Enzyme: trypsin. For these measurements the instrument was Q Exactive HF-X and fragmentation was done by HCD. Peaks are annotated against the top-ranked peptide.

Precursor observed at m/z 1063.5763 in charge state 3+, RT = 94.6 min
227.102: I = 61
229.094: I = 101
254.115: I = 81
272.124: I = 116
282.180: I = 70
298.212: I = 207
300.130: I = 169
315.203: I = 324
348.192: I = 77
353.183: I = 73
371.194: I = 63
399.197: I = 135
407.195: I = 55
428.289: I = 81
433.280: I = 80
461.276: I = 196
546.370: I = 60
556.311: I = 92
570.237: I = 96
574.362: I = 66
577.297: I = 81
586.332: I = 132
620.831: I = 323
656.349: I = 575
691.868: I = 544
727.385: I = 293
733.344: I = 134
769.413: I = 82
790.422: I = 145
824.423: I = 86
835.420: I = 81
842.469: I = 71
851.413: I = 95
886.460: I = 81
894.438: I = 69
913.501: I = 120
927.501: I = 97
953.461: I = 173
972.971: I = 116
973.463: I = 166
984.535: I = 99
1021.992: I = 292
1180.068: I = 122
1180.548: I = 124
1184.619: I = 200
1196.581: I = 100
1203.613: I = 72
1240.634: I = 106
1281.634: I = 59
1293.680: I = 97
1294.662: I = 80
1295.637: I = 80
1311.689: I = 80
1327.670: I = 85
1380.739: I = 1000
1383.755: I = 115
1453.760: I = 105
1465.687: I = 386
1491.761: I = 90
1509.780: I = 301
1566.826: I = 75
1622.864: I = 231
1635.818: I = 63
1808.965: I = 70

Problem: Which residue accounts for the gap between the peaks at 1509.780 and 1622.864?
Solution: The spacing comes out at 113.084. That corresponds to leucine or isoleucine (L/I), residue mass 113.084.

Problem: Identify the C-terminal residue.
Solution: K, that is, lysine.

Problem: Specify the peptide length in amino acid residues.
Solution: It has 31 residues.

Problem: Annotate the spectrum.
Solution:
- y3, 315.203
- y4, 428.289
- y8, 886.460
- y11, 1184.619
- y13, 1380.739
- y14, 1509.780
- y15, 1622.864
- b2, 229.094
- b3, 300.130
- b4, 399.197
- b9, 927.501
- b11^2, 556.311
- b12^2, 620.831
- b13, 1311.689
- b13^2, 656.349
- b14^2, 691.868
- b15, 1453.760
- b15^2, 727.385
- b18, 1808.965
- y14-18, 1491.761
- b13-18, 1293.680
- b13-17, 1294.662
- internal EP, 227.102
- internal AEA-18, 254.115
- internal AEA, 272.124
- internal LPA, 282.180
- internal LQE-18, 353.183
- internal LQE, 371.194

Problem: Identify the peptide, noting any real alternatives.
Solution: NNAVATKEVLAEAAAILEPVGLQEEAELPAK (very high)
Likely co-fragmented peptide: ALLYLPIAPEVEDPEENPYGPPPDAVPSSLMDEGASSEKK (4+, m/z 1063.77): b3 298.212, b4 461.276, b5 574.362, y8 835.420, y14 1465.687